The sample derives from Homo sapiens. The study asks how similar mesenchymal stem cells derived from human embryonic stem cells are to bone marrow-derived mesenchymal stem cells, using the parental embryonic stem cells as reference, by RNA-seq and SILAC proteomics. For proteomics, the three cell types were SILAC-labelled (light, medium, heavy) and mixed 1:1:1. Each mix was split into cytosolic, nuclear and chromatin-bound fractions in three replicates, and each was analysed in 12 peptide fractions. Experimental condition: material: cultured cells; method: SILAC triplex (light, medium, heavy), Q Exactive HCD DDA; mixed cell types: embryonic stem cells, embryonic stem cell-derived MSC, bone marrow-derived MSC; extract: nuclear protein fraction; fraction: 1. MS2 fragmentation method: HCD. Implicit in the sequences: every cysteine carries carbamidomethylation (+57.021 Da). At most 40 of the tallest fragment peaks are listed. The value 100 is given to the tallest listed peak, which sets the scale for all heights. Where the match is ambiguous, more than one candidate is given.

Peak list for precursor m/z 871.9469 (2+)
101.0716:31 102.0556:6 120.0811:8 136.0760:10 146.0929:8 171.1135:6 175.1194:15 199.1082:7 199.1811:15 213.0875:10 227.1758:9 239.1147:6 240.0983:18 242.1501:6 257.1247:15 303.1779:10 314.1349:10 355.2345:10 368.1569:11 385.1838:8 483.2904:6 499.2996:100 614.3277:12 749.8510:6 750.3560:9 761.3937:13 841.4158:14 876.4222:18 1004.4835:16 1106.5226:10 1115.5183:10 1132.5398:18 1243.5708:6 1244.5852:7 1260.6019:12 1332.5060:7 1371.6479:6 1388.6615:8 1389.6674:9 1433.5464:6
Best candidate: LLQQQQQDFDPVQR
Certainty: near certain, 99%
Formula: C75H119N23O25; Theoretical neutral mass: 1741.8747 Da; Precursor error: +2.6 ppm; Matched intensity: 76%; Protein match: Mediator of RNA polymerase II transcription subunit 29 (MED29, Q9NX70); Location: 46-59; Taxon: Homo sapiens
Peak labels:
Imm-Q 101.0716
Imm-F 120.0811
y1 175.1194
a2 199.1811
internal DP 213.0875
b2 227.1758
internal LQ 242.1501
internal QQ 257.1247
y2 303.1779
b3 355.2345
internal QQQ 385.1838
b4 483.2904
y4 499.2996
y5 614.3277
y12-H2O²⁺ 749.8510
y12-NH3²⁺ 750.3560
y6 761.3937
y7 876.4222
y8 1004.4835
y9-NH3 1115.5183
y9 1132.5398
y10-NH3 1243.5708
b10 1244.5852
y10 1260.6019
y11 1388.6615
y11 13C 1389.6674